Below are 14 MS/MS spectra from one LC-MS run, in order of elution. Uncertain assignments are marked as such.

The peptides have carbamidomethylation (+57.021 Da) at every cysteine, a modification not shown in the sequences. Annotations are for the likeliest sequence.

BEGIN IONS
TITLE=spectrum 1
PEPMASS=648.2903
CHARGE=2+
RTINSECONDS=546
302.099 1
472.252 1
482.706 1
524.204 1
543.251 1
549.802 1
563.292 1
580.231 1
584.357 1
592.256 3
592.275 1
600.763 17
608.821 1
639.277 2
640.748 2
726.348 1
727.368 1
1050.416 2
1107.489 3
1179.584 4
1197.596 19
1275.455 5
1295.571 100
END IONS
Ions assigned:
| m/z | ion |
|---|---|
| 472.252 | y4 |
| 639.277 | parent-18^2+ |
| 726.348 | b8-98 |
| 1050.416 | b10 |
| 1107.489 | y10 |
| 1295.571 | parent |
Candidate sequences: {"TSPGGRTS[Phospho]PEAR": 0.70, "TSPGGRT[Phospho]SPEAR": 0.10, "TS[Phospho]PGGRTSPEAR": 0.05}
Too few site-determining ions to place the modification firmly.

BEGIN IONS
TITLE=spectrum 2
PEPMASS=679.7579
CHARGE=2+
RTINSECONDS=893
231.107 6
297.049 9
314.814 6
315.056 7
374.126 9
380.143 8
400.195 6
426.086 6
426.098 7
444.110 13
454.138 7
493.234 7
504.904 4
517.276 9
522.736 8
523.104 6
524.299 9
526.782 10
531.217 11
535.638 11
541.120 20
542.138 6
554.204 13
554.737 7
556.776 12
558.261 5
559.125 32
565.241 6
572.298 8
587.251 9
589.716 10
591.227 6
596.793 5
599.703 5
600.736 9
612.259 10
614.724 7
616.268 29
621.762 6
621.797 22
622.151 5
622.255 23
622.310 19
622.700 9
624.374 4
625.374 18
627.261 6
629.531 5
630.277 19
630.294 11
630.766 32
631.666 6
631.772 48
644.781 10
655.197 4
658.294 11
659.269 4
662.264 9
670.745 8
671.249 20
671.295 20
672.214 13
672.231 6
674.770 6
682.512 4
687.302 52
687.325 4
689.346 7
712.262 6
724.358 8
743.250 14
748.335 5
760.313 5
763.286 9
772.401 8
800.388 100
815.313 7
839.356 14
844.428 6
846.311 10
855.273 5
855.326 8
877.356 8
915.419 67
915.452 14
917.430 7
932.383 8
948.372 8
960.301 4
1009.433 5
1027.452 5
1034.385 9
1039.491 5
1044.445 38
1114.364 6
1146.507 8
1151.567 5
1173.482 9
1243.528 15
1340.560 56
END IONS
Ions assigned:
| m/z | ion |
|---|---|
| 297.049 | y2-18 |
| 315.056 | y2 |
| 400.195 | b4 |
| 426.086 | y3-18 |
| 444.110 | y3 |
| 522.736 | b10^2+ |
| 541.120 | y4-18 |
| 559.125 | y4 |
| 587.251 | b11^2+ |
| 616.268 | b6 |
| 630.766 | parent-98^2+ |
| 670.745 | parent-18^2+ |
| 671.249 | parent-17^2+ |
| 672.214 | y5 |
| 687.302 | b7 |
| 743.250 | y6 |
| 800.388 | b8 |
| 915.419 | b9 |
| 1027.452 | b10-17 |
| 1044.445 | b10 |
| 1173.482 | b11 |
Candidate sequences: {"ARGDSEALDEES[Phospho]": 0.99}

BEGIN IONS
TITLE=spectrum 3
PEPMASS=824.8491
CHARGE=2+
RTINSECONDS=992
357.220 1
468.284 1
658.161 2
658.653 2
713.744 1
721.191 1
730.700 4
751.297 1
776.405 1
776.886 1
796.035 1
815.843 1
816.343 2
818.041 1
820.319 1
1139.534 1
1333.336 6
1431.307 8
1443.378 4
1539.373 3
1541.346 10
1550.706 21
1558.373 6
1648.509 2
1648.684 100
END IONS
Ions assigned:
| m/z | ion |
|---|---|
| 815.843 | parent-18^2+ |
| 816.343 | parent-17^2+ |
| 1139.534 | y10 |
| 1648.684 | parent |
Candidate sequences: {"RDAS[Phospho]EETSTSVMQK": 0.30, "RDASEETSTS[Phospho]VMQK": 0.10, "RDASEETS[Phospho]TSVMQK": 0.10, "RDASEET[Phospho]STSVMQK": 0.05}
Too few site-determining ions to place the modification firmly.

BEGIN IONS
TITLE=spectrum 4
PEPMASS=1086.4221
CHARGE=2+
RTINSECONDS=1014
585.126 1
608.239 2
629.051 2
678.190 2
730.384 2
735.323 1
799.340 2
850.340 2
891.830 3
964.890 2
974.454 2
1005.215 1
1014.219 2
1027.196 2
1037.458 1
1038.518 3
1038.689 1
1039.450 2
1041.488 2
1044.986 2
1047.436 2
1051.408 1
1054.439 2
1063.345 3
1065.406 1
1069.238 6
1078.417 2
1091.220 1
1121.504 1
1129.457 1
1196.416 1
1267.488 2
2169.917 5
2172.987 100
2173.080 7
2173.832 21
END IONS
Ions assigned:
| m/z | ion |
|---|---|
| 735.323 | y6 |
| 799.340 | b7 |
| 850.340 | y7 |
Candidate sequences: {"TLHCEGTEINS[Phospho]DDEQESK": 0.35, "T[Phospho]LHCEGTEINSDDEQESK": 0.10, "TLHCEGT[Phospho]EINSDDEQESK": 0.10}
Too few site-determining ions to place the modification firmly.

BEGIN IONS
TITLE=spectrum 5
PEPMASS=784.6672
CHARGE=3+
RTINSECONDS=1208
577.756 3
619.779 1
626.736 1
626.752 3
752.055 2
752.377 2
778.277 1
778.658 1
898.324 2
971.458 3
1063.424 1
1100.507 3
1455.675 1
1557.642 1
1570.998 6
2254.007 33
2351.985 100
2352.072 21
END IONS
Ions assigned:
| m/z | ion |
|---|---|
| 577.756 | y11-98^2+ |
| 626.752 | y11^2+ |
| 778.658 | parent-18^3+ |
| 898.324 | y8 |
| 971.458 | b9 |
| 1100.507 | b10 |
| 2351.985 | parent |
Candidate sequences: {"ARPMEGSLEEPQETSHS[Phospho]GSDK": 0.15, "ARPMEGSLEEPQETSHSGS[Phospho]DK": 0.15, "ARPMEGSLEEPQETS[Phospho]HSGSDK": 0.15, "ARPMEGSLEEPQET[Phospho]SHSGSDK": 0.10}
Too few site-determining ions to place the modification firmly.

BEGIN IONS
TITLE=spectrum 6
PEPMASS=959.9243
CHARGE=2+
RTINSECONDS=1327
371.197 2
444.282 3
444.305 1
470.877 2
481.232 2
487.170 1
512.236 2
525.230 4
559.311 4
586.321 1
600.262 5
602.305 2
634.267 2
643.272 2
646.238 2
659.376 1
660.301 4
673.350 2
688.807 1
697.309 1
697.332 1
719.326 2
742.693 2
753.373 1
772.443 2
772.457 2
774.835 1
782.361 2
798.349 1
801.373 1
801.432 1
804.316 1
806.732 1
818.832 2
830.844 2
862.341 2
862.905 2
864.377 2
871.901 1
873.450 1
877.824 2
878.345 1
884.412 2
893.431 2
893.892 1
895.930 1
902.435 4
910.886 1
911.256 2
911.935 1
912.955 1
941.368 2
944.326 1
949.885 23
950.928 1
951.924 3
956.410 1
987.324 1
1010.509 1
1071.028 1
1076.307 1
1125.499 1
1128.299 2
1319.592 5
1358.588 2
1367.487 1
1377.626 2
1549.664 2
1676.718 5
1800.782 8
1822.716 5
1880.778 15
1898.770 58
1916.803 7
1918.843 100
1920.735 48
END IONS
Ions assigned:
| m/z | ion |
|---|---|
| 371.197 | b3 |
| 444.282 | y4 |
| 525.230 | b5-18 |
| 559.311 | y5 |
| 600.262 | b6 |
| 660.301 | y12^2+ |
| 673.350 | y6 |
| 688.807 | y13^2+ |
| 697.309 | b7 |
| 697.332 | y14-98^2+ |
| 774.835 | y15^2+ |
| 864.377 | b9-17 |
| 950.928 | parent-18^2+ |
| 1125.499 | y10 |
| 1319.592 | y12 |
| 1358.588 | y13-18 |
| 1676.718 | y16 |
| 1918.843 | parent |
Candidate sequences: {"ELQGDGPPSS[Phospho]PTNDPTVK": 0.70, "ELQGDGPPSSPT[Phospho]NDPTVK": 0.10, "ELQGDGPPS[Phospho]SPTNDPTVK": 0.10}
Too few site-determining ions to place the modification firmly.

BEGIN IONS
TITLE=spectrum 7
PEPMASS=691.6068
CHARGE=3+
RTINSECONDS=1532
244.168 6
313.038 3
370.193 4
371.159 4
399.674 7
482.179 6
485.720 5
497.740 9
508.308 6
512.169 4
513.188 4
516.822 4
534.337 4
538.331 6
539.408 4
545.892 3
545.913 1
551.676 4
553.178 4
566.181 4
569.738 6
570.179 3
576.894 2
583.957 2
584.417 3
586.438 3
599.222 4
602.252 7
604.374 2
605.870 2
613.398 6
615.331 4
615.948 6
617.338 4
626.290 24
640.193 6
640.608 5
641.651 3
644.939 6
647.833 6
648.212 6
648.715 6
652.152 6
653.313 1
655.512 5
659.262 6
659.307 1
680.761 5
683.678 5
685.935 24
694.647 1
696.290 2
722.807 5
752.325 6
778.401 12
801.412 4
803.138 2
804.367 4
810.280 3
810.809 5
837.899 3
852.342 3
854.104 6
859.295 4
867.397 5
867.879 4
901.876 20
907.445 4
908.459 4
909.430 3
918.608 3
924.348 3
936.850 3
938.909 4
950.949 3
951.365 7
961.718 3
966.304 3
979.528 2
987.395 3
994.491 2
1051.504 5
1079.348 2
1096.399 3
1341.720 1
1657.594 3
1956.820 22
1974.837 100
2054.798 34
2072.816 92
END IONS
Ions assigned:
| m/z | ion |
|---|---|
| 244.168 | y2 |
| 371.159 | b4-98 |
| 497.740 | y8^2+ |
| 570.179 | b5 |
| 599.222 | b11-98^2+ |
| 615.331 | y5 |
| 648.212 | b11^2+ |
| 648.715 | b11^2+ isotope |
| 680.761 | b12-98^2+ |
| 685.935 | parent-17^3+ |
| 752.325 | y12^2+ |
| 778.401 | y6 |
| 901.876 | y15-98^2+ |
| 907.445 | y7 |
| 924.348 | b8-98 |
| 994.491 | y8 |
| 1051.504 | y9 |
| 1079.348 | b9 |
| 2072.816 | parent |
Candidate sequences: {"TAS[Phospho]ETRS[Phospho]EGSEYEEIPK": 0.80, "TASET[Phospho]RS[Phospho]EGSEYEEIPK": 0.10}
Too few site-determining ions to place the modification firmly.

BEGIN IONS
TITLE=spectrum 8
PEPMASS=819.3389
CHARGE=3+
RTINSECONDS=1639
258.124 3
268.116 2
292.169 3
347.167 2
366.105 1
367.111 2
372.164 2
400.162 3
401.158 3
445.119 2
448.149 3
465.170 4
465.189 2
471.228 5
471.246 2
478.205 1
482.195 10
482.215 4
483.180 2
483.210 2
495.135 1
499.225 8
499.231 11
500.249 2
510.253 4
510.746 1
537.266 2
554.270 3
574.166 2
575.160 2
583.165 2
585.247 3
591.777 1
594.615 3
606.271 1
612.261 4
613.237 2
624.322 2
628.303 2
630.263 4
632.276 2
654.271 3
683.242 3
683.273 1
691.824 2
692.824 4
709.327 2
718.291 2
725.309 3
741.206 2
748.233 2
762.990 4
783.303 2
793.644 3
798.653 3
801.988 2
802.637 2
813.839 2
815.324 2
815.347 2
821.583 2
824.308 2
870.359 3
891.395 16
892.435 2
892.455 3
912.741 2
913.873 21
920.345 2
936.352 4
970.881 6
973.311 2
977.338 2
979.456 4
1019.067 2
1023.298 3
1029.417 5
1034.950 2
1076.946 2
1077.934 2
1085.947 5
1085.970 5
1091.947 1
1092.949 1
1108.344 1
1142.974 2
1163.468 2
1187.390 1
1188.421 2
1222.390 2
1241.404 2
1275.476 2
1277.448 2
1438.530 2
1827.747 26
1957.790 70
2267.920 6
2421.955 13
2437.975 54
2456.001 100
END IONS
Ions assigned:
| m/z | ion |
|---|---|
| 258.124 | a3 |
| 347.167 | y3 |
| 372.164 | a4 |
| 400.162 | b4 |
| 471.228 | a5 |
| 478.205 | y4 |
| 482.195 | b5-17 |
| 499.225 | b5 |
| 510.253 | y10^2+ |
| 591.777 | y11^2+ |
| 606.271 | y6 |
| 612.261 | b6-18 |
| 613.237 | b6-17 |
| 630.263 | b6 |
| 691.824 | y13^2+ |
| 783.303 | b13^2+ |
| 870.359 | y15^2+ |
| 891.395 | y9 |
| 913.873 | y16^2+ |
| 970.881 | y17-17^2+ |
| 1076.946 | y19-18^2+ |
| 1085.947 | y19^2+ |
| 1142.974 | y20^2+ |
| 1957.790 | y17 |
| 2267.920 | y20-17 |
| 2456.001 | parent |
Candidate sequences: {"GNNNVMSNY[Phospho]EAYKPSTGAMGDR": 0.95}

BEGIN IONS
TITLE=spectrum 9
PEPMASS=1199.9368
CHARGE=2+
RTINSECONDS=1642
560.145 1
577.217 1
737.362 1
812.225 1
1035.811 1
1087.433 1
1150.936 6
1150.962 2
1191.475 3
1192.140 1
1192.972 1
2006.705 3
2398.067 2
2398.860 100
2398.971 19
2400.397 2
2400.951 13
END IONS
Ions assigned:
| m/z | ion |
|---|---|
| 560.145 | b5 |
| 812.225 | b7 |
| 1150.936 | parent-98^2+ |
| 2006.705 | y17 |
| 2398.860 | parent |
Candidate sequences: {"YGGDS[Phospho]DHPSDGETSVQPMMT[Phospho]K": 0.15, "YGGDS[Phospho]DHPSDGETS[Phospho]VQPMMTK": 0.15, "YGGDS[Phospho]DHPSDGET[Phospho]SVQPMMTK": 0.10, "YGGDS[Phospho]DHPS[Phospho]DGETSVQPMMTK": 0.05}
Too few site-determining ions to place the modification firmly.

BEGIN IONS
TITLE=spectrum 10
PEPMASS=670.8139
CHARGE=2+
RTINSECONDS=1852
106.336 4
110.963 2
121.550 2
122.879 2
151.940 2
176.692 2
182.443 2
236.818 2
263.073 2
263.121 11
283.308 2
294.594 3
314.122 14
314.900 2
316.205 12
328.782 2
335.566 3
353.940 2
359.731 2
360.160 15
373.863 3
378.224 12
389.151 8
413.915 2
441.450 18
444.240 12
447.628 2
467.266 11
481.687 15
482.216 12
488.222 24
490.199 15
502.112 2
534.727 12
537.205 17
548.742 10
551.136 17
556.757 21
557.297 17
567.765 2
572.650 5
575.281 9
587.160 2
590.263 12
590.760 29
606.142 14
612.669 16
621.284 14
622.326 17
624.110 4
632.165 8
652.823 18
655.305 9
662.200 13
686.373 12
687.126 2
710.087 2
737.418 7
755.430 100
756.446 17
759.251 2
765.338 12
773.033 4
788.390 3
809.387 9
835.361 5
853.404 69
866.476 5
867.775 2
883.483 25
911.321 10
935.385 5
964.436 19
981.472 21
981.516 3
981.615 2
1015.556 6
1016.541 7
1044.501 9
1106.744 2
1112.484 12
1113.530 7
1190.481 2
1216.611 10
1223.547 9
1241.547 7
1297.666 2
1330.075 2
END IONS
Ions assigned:
| m/z | ion |
|---|---|
| 360.160 | b3 |
| 378.224 | y7-98^2+ |
| 389.151 | internal EMQ |
| 488.222 | b4 |
| 556.757 | y9^2+ |
| 621.284 | y10^2+ |
| 655.305 | y5 |
| 755.430 | y7-98 |
| 853.404 | y7 |
| 883.483 | y8-98 |
| 964.436 | y8-17 |
| 981.472 | y8 |
| 1112.484 | y9 |
| 1223.547 | y10-18 |
| 1241.547 | y10 |
Candidate sequences: {"VEMQPTELVS[Phospho]K": 0.98}

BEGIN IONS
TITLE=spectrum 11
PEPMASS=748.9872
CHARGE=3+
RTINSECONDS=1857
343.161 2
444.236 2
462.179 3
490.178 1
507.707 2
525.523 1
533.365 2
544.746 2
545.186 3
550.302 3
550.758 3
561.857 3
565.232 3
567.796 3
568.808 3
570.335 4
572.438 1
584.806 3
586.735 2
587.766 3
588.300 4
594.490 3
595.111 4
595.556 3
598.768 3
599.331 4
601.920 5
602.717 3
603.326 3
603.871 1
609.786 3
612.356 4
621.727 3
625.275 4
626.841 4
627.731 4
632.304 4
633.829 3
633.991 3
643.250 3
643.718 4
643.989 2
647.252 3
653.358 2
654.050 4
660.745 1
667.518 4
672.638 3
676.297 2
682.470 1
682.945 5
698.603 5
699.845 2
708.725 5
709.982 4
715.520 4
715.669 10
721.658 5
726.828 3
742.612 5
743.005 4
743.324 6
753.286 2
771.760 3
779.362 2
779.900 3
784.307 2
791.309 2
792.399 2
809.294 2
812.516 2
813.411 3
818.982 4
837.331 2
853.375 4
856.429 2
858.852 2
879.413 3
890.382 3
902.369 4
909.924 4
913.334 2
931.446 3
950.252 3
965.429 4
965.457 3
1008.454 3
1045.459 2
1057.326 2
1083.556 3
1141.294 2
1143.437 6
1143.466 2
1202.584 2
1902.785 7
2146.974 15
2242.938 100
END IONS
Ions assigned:
| m/z | ion |
|---|---|
| 343.161 | b3 |
| 621.727 | b10^2+ |
| 743.324 | parent-17^3+ |
| 853.375 | y14-98^2+ |
| 858.852 | y13^2+ |
| 902.369 | y14^2+ |
| 1008.454 | y16^2+ |
| 1902.785 | y15 |
Candidate sequences: {"DNLVSS[Phospho]IHT[Phospho]DDSLEVERR": 0.40, "DNLVSS[Phospho]IHTDDS[Phospho]LEVERR": 0.25, "DNLVS[Phospho]S[Phospho]IHTDDSLEVERR": 0.10}
Too few site-determining ions to place the modification firmly.

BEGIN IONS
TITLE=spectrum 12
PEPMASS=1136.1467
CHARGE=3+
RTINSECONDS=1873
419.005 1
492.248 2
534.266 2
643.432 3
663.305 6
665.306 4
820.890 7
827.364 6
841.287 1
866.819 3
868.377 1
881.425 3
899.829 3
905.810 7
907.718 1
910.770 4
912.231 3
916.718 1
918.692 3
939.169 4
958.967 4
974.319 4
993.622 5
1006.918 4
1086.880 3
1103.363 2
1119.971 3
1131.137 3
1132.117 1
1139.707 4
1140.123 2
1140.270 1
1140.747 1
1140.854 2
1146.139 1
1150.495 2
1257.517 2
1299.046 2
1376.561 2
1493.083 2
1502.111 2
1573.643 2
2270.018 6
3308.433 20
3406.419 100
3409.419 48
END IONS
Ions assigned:
| m/z | ion |
|---|---|
| 492.248 | b5 |
| 534.266 | y5 |
| 663.305 | y6 |
| 1119.971 | b22-18^2+ |
| 1150.495 | y10 |
| 1257.517 | b24^2+ |
| 1299.046 | b25-18^2+ |
| 3406.419 | parent |
Candidate sequences: {"AAFTTPDHAPLS[Phospho]PQSSVASSGS[Phospho]EQTEEQGSSR": 0.10, "AAFTTPDHAPLS[Phospho]PQSSVASS[Phospho]GSEQTEEQGSSR": 0.05, "AAFTTPDHAPLS[Phospho]PQSSVAS[Phospho]SGSEQTEEQGSSR": 0.05, "AAFTTPDHAPLSPQSSVAS[Phospho]SGS[Phospho]EQTEEQGSSR": 0.05}
Too few site-determining ions to place the modification firmly.

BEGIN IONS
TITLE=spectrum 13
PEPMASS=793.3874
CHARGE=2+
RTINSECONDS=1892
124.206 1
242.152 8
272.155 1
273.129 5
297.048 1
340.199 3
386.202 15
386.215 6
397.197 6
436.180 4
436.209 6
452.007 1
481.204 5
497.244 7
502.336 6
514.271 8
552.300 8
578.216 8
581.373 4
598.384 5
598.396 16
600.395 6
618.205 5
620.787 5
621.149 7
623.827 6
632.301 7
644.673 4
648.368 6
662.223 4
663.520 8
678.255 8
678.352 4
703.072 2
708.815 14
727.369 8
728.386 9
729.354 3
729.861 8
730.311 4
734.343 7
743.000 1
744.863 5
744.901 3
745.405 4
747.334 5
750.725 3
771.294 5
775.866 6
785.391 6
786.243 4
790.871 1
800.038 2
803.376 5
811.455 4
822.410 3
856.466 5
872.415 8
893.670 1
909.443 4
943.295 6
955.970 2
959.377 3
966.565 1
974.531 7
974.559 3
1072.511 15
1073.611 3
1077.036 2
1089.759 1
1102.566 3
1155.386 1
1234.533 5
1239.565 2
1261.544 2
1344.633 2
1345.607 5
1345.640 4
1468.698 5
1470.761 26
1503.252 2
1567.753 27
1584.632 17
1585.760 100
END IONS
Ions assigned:
| m/z | ion |
|---|---|
| 242.152 | b2 |
| 386.202 | b4 |
| 497.244 | b5-17 |
| 514.271 | b5 |
| 581.373 | y5-17 |
| 598.396 | y5 |
| 620.787 | y11-17^2+ |
| 623.827 | y12-98^2+ |
| 729.354 | y13^2+ |
| 747.334 | b7-17 |
| 803.376 | b8-18 |
| 811.455 | y8-98 |
| 822.410 | y7 |
| 909.443 | y8 |
| 974.531 | y9-98 |
| 1072.511 | y9 |
| 1239.565 | y11-18 |
| 1344.633 | y12 |
| 1585.760 | parent |
Candidate sequences: {"QISGQYSGS[Phospho]PQLLK": 0.98}

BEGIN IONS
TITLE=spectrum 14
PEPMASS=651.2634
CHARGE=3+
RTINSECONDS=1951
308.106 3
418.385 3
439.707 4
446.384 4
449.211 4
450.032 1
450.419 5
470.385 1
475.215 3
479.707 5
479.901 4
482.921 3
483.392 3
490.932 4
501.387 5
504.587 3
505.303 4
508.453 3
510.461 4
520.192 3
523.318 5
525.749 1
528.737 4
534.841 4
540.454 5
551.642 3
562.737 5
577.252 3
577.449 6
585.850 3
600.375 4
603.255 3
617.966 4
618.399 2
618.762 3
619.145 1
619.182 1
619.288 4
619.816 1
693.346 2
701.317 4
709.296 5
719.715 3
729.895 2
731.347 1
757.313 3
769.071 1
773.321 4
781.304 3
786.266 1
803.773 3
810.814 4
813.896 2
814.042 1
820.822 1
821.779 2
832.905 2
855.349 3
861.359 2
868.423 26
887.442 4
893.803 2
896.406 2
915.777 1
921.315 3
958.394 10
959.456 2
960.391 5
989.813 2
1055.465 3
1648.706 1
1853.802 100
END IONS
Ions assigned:
| m/z | ion |
|---|---|
| 479.707 | y7^2+ |
| 562.737 | y9-98^2+ |
| 577.252 | b10-98^2+ |
| 701.317 | y5 |
| 861.359 | y6 |
| 896.406 | b8-98 |
| 958.394 | y7 |
| 1055.465 | y8 |
Candidate sequences: {"DERETVS[Phospho]PPCFDEYK": 0.90}

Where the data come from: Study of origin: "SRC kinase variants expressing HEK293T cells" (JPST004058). Organism of origin: Homo sapiens. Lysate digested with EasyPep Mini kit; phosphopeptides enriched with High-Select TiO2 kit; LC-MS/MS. Conditions of this sample: strain: HEK293T; material: cell lysate; extract: TiO2 phosphopeptide enrichment. Protein digestion was performed with trypsin.